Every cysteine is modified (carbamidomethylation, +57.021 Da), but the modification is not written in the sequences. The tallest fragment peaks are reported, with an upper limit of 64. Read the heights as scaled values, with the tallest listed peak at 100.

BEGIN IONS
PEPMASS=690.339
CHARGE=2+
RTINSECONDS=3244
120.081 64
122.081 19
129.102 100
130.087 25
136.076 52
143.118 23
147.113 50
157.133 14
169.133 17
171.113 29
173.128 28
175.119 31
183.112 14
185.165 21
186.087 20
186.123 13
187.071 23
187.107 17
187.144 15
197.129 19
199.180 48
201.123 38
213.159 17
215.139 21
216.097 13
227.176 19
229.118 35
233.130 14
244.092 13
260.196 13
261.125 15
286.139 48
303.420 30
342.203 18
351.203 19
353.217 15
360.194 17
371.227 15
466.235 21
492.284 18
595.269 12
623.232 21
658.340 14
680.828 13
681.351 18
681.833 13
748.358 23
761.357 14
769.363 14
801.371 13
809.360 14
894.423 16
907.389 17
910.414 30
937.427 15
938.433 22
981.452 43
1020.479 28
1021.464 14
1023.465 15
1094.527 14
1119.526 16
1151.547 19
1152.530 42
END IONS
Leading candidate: LDGLATDVEN(deam)GFK
How sure: 0.99
Modified residues: deamidation on N10; Molecular formula: C60H94N14O23; Theoretical neutral mass: 1378.6616 Da; Intensity explained: 36%; Bonds covered: 9 of 12; Order not shown by the fragments: L1-D2, D7-V8, G11-F12
Interpreted peaks: immonium F = 120.081 | y_1-H2O = 129.102 | y_1-NH3 = 130.087 | y_1 = 147.113 | a_2 = 201.123 | b_2 = 229.118 | b_3 = 286.139 | y_3 = 351.203 | y_4 = 466.235 | y_5 = 595.269 | precursor-NH3²⁺ = 681.833 | y_7 = 809.360 | y_8 = 910.414 | y_9 = 981.452 | y_10 = 1094.527 | y_11 = 1151.547

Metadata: Digest: trypsin. Precursors were fragmented using HCD.